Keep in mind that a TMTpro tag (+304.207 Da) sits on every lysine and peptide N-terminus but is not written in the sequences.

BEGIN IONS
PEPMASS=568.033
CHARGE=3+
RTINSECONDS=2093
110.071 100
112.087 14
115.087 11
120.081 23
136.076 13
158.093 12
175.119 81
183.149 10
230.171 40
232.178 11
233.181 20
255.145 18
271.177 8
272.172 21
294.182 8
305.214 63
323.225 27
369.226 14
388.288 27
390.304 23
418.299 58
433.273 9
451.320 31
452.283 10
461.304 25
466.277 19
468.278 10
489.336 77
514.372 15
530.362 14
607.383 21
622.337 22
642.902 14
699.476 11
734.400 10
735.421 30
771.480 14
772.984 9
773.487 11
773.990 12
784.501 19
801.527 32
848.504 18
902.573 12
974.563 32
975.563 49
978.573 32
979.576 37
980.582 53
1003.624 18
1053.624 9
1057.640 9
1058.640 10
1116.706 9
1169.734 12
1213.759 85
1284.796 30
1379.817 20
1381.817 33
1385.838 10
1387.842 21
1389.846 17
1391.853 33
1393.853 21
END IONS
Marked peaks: 175.119: y1 +R; 272.172: y2 +P; 801.527: y4 +PK; 902.573: y5 +T; 1003.624: y6 +T; 1116.706: y7 +L; 1213.759: y8 +P; 607.383: y8++; 1284.796: y9 +A; 642.902: y9++; 418.299: b1 +L; 489.336: b2 +A; 699.476: b4 +PL; 158.093: y1-NH3; 255.145: y2-NH3; 784.501: y4-NH3; 390.304: a1; 112.087: Imm-R-NH3; 305.214: intact tag
Assignment: LAPLTTPKPR
Probability correct: 99%
Elemental formula: C66[13C]14H138N16[15N]4O19; Share of listed intensity explained: 39%; Bond coverage: 8 of 9; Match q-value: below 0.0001; Protein: Specifically androgen-regulated gene protein (SARG, Q9BW04); Taxon: Homo sapiens; Neutral mass: 1701.077 Da

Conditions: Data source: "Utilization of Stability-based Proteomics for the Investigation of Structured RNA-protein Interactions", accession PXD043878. Origin (species): Homo sapiens. Proteolytic enzyme: trypsin. How were the spectra acquired? On Orbitrap Exploris 480, using HCD.